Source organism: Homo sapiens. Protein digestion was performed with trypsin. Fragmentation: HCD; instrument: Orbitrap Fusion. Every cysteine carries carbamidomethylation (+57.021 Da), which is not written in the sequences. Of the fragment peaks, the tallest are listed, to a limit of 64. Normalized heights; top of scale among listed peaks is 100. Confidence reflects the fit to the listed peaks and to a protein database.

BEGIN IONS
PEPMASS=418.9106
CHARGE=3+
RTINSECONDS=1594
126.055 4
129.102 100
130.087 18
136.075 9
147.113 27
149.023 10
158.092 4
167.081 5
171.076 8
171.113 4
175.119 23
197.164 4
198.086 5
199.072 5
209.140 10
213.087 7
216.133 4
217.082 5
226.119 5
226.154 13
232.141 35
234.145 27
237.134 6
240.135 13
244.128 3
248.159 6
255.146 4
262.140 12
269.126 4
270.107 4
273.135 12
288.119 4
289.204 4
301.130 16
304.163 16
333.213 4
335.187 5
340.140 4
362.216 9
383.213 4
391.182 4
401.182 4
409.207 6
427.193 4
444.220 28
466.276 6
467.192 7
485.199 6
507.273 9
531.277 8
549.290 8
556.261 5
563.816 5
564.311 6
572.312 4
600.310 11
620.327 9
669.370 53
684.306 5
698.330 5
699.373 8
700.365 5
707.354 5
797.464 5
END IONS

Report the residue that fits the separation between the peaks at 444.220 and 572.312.
The peaks are 128.092 apart, matching lysine (K) with residue mass 128.095.

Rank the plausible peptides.
KLSEKPKPN[+0.9840]GR
Probability: 95%

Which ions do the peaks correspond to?
158.092,y(1)-NH3+
175.119,y(1)+
232.141,y(2)+
270.107,PN[+0.9840]G internal
335.187,y(6)++
427.193,y(4)-NH3+
444.220,y(4)+
507.273,y(9)++
563.816,y(10)++
572.312,y(5)+
669.370,y(6)+
797.464,y(7)+